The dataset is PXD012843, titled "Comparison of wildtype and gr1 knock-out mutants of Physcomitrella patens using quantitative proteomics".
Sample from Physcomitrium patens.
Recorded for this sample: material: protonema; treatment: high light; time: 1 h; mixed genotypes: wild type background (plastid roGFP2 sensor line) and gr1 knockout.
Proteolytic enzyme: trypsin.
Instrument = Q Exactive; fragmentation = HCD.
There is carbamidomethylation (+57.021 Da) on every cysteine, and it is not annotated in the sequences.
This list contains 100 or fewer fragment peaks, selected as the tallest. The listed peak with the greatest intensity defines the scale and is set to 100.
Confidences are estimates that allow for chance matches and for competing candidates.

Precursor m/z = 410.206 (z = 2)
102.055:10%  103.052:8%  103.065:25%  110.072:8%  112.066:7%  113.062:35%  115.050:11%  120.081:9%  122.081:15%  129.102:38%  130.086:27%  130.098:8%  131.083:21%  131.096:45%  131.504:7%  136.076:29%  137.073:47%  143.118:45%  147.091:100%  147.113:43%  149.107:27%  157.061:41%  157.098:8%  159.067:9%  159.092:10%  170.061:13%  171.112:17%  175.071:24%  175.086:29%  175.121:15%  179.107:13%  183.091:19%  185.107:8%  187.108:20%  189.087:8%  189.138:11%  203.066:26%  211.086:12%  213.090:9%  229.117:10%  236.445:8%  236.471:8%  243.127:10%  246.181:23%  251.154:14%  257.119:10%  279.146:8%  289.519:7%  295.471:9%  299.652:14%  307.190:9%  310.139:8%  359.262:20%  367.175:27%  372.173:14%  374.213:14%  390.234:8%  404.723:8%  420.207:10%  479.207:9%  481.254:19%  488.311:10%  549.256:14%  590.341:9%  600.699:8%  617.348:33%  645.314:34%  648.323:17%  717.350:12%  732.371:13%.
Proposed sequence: SDEEIVK
Reliability: fairly confident, 90%
Other candidates: none close
Mods: none | Elemental formula: C34H58N8O15 | Theoretical neutral mass: 818.4022 Da | Order not fixed by the main ion series: none
Identified fragments: 147.11 (y1); 246.18 (y2); 359.26 (y3); 488.31 (y4); 617.35 (y5); 732.37 (y6); 203.07 (b2); 129.10 (y1-H2O); 130.09 (y1-NH3); 175.07 (a2); 102.06 (immonium E)